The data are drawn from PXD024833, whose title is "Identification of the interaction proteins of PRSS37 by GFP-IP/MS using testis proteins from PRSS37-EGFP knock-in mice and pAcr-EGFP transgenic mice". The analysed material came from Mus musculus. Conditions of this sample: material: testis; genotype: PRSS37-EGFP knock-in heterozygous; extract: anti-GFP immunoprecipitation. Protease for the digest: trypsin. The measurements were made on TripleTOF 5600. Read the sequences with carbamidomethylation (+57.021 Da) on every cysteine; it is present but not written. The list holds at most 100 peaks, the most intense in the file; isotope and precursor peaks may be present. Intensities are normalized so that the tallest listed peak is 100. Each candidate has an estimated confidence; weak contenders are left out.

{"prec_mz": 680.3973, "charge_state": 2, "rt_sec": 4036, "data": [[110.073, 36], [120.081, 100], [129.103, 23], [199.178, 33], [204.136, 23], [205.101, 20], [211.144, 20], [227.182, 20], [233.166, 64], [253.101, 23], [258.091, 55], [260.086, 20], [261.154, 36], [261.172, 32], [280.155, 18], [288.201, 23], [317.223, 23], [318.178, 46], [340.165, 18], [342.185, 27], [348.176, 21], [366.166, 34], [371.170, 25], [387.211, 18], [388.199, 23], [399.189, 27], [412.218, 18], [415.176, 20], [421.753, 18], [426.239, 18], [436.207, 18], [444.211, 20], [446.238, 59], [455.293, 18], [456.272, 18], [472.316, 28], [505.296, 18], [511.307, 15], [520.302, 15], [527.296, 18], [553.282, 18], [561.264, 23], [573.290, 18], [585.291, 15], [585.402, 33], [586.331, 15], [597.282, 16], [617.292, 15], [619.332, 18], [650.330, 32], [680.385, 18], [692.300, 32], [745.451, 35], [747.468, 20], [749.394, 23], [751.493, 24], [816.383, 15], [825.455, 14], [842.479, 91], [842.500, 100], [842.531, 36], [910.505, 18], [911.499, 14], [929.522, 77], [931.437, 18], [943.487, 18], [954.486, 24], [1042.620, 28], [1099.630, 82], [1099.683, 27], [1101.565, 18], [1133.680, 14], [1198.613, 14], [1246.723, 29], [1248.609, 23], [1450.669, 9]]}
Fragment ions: 120.08 is imm F; 842.50 is y_7; 1099.63 is y_10; 929.52 is y_8; 233.17 is a_2; 318.18 is b_3; 745.45 is y_6; 585.40 is y_5; 472.32 is y_4; 1042.62 is y_9; 288.20 is y_2; 421.75 is y_7++; 455.29 is y_4-NH3; 825.46 is y_7-NH3
Top hit: LFGLSPCLLALR
Confidence: firm, 99%
Modifications: only the fixed ones
Formula: C63H106N16O15S
Theoretical neutral mass: 1358.7744 Da
Explained intensity: 31%
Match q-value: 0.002
Protein: rRNA methyltransferase 1, mitochondrial (Mrm1, Q99J25)
Neutral mass: 1358.780 Da